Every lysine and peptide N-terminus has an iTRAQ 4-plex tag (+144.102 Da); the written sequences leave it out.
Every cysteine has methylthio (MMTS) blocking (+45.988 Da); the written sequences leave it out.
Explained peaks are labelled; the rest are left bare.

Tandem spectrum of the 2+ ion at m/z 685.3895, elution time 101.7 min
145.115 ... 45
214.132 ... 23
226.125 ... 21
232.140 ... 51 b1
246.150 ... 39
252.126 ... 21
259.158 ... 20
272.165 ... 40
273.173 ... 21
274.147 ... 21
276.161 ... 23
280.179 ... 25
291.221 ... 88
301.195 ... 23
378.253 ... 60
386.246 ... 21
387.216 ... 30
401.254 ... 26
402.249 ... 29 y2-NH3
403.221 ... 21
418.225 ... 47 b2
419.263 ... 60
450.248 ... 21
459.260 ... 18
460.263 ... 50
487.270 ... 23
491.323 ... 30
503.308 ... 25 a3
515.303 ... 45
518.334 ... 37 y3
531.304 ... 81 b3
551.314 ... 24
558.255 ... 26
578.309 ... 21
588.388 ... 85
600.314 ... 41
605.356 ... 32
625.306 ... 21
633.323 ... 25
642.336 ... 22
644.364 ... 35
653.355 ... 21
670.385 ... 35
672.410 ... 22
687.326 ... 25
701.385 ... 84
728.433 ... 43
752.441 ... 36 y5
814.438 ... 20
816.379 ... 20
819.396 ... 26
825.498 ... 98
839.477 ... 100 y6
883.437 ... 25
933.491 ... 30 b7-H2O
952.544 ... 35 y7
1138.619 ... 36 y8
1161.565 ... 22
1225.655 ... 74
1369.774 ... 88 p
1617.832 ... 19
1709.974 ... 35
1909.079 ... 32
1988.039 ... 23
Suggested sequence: SWLSFSVQK
Certainty: 0.99
Modified residues: only the fixed ones; Calculated monoisotopic mass: 1368.7645 Da; Precursor mass error: -0.1 ppm; Source protein: 5-methyltetrahydropteroyltriglutamate--homocysteine methyltransferase (metE, B5ELU7); Position in protein: 370-378; Protein's organism: Acidithiobacillus ferrooxidans; Observed mass: 1368.764 Da; Residues the ladder does not order: F5-S6, V7-K9

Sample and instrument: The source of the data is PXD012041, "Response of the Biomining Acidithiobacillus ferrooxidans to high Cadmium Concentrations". The origin of the sample is Acidithiobacillus ferrooxidans ATCC 53993. The study asks how the biomining acidophile Acidithiobacillus ferrooxidans ATCC 53993 copes with high cadmium concentrations. Cells grown without cadmium, cells adapted to 100 mM CdSO4 and cells given a 60 min shock in 75 mM CdSO4 were compared by iTRAQ 4-plex quantitative proteomics. The three labelled samples were pooled into one mix, which was injected three times as technical replicates. Recorded for this sample: strain: ATCC 53993; material: cells; itraq mix: control (114), adapted to 100 mM CdSO4 (115), 60 min shock in 75 mM CdSO4 (116). Enzyme used for proteolysis: trypsin. Instrument = TripleTOF 5600.